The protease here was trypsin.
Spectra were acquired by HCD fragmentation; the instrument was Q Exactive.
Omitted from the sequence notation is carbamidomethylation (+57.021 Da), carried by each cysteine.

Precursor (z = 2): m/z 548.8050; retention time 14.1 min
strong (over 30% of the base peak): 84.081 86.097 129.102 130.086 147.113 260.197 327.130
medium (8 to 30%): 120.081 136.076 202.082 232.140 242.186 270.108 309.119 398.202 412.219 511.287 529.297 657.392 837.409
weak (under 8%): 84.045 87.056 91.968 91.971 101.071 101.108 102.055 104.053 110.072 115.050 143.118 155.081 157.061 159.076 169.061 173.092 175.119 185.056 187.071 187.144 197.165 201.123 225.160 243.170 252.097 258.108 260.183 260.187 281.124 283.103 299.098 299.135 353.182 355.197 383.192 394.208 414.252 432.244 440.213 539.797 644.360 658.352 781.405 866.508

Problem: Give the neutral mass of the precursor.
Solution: It comes to 1095.595 Da, via (m/z − 1.00728) × 2.

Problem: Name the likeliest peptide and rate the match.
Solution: [Gln->pyro-Glu]-QGTGIKPGDLK
Match confidence: secure
Could also be: nothing close

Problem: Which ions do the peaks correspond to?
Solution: y1-H2O = 129.10, y2 = 260.20, y1 = 147.11, immonium L/I = 86.10, immonium K-NH3 = 84.08, y1-NH3 = 130.09, b4 = 327.13, a5 = 412.22, y5 = 529.30, b3 = 270.11, b9 = 837.41, int KPGD = 398.20, y2-H2O = 242.19, y6 = 657.39, b4-H2O = 309.12, y5-H2O = 511.29, b5 = 440.21, int GT = 159.08, a4 = 299.14, int PGDL = 383.19, a1 = 84.05, b3-H2O = 252.10, precursor-H2O 2+ = 539.80, y4 = 432.24, b2 = 169.06, immonium K = 101.11, int PG = 155.08, y8 2+ = 414.25, y2-NH3 = 243.17, b8-NH3 2+ = 353.18, immonium Q = 101.07

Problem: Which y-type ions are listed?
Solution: y1, y2, y4, y5, y6 and y8.

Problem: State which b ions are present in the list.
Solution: b2, b3, b4, b5 and b9.